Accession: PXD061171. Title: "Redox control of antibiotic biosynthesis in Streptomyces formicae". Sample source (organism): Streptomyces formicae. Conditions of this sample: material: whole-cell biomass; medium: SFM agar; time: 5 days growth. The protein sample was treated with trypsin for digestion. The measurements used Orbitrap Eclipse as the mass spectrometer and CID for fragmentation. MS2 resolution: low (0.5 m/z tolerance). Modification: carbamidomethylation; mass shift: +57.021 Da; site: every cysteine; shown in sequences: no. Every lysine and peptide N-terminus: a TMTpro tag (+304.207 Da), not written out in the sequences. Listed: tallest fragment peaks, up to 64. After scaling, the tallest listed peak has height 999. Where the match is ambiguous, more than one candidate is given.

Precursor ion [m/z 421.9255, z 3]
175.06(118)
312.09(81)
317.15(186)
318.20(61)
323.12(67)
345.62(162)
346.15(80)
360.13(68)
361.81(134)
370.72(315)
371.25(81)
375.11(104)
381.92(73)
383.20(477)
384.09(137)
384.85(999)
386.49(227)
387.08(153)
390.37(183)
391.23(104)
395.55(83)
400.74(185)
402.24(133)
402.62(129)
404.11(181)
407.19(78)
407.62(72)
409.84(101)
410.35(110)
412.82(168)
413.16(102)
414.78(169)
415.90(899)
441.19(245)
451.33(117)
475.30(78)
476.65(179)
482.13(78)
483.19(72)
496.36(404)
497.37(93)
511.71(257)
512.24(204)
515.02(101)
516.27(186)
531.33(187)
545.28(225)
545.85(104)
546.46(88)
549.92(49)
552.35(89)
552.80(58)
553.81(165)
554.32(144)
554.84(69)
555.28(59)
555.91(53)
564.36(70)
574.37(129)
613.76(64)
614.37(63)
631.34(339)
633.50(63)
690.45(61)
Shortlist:
1. LGVGHLAHR - 99%
PTMs: only the fixed ones | Formula: C50[13C]7H95N17[15N]2O13 | Calculated monoisotopic mass: 1262.7532 Da | Intensity explained: 48% | Bonds covered: 7 of 8 | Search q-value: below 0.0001 | Neutral mass: 1262.755 Da | Order taken from the database: L1-G2
Labelled peaks: {"y1": 175.06, "y2": 312.09, "y5²⁺": 317.15, "y6²⁺": 345.62, "y3": 383.20, "y3 isotope": 384.09, "b5²⁺": 384.85, "a1": 390.37, "y7²⁺": 395.55, "precursor-H2O³⁺": 415.90, "b6²⁺": 441.19, "b2": 475.30, "y4": 496.36, "y4 isotope": 497.37, "b8²⁺": 545.28, "b3": 574.37, "b4": 631.34, "y5": 633.50, "y6": 690.45}